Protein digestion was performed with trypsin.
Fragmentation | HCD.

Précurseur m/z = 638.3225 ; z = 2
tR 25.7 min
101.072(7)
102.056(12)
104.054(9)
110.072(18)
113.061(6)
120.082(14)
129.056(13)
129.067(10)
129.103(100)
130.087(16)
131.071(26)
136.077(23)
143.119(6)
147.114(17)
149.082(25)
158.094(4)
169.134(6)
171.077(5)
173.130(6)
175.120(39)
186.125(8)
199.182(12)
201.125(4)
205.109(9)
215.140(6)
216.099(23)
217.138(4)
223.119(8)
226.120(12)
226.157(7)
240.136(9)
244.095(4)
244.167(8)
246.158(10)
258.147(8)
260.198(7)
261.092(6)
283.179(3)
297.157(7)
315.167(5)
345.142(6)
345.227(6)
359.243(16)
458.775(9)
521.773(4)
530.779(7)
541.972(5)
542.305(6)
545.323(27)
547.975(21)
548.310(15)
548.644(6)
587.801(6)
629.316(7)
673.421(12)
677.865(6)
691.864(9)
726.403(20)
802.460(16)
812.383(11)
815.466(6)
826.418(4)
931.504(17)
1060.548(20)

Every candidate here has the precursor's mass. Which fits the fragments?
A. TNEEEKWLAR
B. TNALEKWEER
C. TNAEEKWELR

A. Matching b and y ions: 12 for A, 5 for B and 5 for C.

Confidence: 99%
Explained peaks: 102.056 -> Imm-E, 158.094 -> y1-NH3, 175.120 -> y1, 216.099 -> b2, 246.158 -> y2, 345.142 -> b3, 359.243 -> y3, 521.773 -> y8-H2O^2+, 530.779 -> y8^2+, 545.323 -> y4, 587.801 -> y9^2+, 629.316 -> p-H2O^2+, 673.421 -> y5, 802.460 -> y6, 931.504 -> y7, 1060.548 -> y8